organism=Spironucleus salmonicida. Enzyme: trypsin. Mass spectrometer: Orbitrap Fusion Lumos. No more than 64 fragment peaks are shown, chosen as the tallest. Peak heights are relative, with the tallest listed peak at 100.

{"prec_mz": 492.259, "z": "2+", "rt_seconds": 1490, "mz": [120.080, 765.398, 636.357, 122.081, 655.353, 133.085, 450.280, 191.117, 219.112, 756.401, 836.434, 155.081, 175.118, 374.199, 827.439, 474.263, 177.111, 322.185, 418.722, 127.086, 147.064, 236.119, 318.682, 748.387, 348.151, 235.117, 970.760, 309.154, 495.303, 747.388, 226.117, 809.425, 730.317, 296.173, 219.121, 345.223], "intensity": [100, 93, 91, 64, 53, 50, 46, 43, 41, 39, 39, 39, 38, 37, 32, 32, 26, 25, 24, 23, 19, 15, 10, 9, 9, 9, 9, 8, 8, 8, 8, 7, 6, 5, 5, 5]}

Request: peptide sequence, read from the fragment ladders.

Precursor m/z 492.259, charge 2+, neutral mass 982.503 Da.

Reading from the C-terminal end, the y series starts at water plus a proton (19.018):
y1 175.118: +156.100 = R
y2 322.185: +147.067 = F
y3 450.280: +128.095 = K
y4 636.357: +186.077 = W
y5 765.398: +129.041 = E
y6 836.434: +71.036 = A
Remainder from the last y ion to MH+: 147.08 = F

b ladder, starting at 1.007 for a proton, read from the N-terminus:
b2 219.112: +218.105 = a gap, perhaps A + F
b3 348.151: +129.039 = E

We match the spectrum to FAEWKFR, calculated mass 982.502 Da.

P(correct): 99%
Marked peaks:
immonium F: 120.080
y5: 765.398
y4: 636.357
y3: 450.280
a2: 191.117
b2: 219.112
y6: 836.434
y1: 175.118
y5-H2O^2+: 374.199
y2: 322.185
y6^2+: 418.722
y4^2+: 318.682
b3: 348.151
y5-H2O: 747.388